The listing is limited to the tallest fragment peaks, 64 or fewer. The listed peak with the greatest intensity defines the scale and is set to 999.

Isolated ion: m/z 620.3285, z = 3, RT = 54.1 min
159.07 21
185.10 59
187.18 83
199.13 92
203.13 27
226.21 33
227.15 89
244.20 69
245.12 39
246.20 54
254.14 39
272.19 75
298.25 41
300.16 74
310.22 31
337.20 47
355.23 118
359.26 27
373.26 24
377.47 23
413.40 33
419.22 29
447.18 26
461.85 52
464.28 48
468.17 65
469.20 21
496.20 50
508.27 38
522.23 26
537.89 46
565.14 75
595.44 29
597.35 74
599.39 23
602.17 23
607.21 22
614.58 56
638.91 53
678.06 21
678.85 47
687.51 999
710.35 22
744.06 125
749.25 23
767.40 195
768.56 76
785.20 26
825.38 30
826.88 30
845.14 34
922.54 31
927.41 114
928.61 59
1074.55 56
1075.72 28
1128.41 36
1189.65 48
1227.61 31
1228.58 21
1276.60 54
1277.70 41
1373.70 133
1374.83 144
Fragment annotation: 246.20 is y2 | 359.26 is y3 | 597.35 is y5 | 710.35 is y6 | 927.41 is y8 | 464.28 is y8++ | 1074.55 is y9 | 1189.65 is y10 | 595.44 is y10++ | 1276.60 is y11 | 638.91 is y11++ | 1373.70 is y12 | 687.51 is y12++ | 744.06 is y13++ | 845.14 is y15++ | 272.19 is b2 | 373.26 is b3 | 187.18 is b3++ | 254.14 is b2-H2O | 355.23 is b3-H2O | 244.20 is a2 | 767.40 is y7 or b7-H2O | 1075.72 is y9 isotope | 1277.70 is y11 isotope
Best hit: [Carbamidomethyl]-LTTLPSDFC[Carbamidomethyl]GLTHLVK
Reliability: 85%
Lower-ranked matches: something else (15%)
PTMs: carbamidomethylation on the N-terminus and carbamidomethylation on C9
Molecular formula: C83H135N21O25S

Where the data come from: Organisms in this study: Homo sapiens and Human coronavirus OC43. Recorded for this sample: strain: HEK293; material: cells. The proteins had been digested by trypsin. How were the spectra acquired? On Orbitrap Fusion Lumos, using HCD. Fragment m/z values are accurate only to about 0.5.